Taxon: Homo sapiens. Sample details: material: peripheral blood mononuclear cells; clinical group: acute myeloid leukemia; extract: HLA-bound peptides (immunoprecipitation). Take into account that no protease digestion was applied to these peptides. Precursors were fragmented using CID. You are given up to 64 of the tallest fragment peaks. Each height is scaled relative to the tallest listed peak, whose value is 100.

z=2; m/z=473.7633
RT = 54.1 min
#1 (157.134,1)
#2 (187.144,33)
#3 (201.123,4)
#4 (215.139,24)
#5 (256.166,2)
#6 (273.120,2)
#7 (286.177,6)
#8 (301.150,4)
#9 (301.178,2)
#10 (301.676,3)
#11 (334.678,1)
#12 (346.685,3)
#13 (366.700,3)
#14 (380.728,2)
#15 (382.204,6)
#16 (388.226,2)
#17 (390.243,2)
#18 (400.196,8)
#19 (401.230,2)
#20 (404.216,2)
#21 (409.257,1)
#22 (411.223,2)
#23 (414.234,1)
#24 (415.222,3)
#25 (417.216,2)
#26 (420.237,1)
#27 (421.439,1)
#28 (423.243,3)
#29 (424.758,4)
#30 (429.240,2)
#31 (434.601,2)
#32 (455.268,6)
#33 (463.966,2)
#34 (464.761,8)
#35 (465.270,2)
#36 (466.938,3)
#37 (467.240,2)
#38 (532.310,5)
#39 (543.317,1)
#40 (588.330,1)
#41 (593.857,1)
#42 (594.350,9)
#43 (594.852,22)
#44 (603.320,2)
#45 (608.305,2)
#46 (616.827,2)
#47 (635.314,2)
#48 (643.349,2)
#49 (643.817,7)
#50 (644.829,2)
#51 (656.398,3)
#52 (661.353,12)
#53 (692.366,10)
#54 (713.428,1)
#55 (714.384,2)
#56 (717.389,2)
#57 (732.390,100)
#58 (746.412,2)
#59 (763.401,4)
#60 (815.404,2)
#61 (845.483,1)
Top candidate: TLAEKLGGSA
Assignment confidence: near certain, 99%
Next best: nothing close
PTMs: none
Calculated mass: 945.5131 Da
Precursor mass error: -1.1 ppm
Protein: Cofilin-1 (CFL1, P23528)
Location: 148-157
Residues the ladder does not order: G8-S9
Assignments: 187.144: a2 | 215.139: b2 | 273.120: y4-H2O | 286.177: b3 | 366.700: y8(2+) | 404.216: y5 | 414.234: y9-H2O(2+) | 415.222: b4 | 420.237: b9-H2O(2+) | 423.243: y9(2+) | 429.240: b9(2+) | 464.761: prec-H2O(2+) | 532.310: y6 | 543.317: b5 | 643.349: y7-H2O | 656.398: b6 | 661.353: y7 | 713.428: b7 | 714.384: y8-H2O | 732.390: y8 | 845.483: y9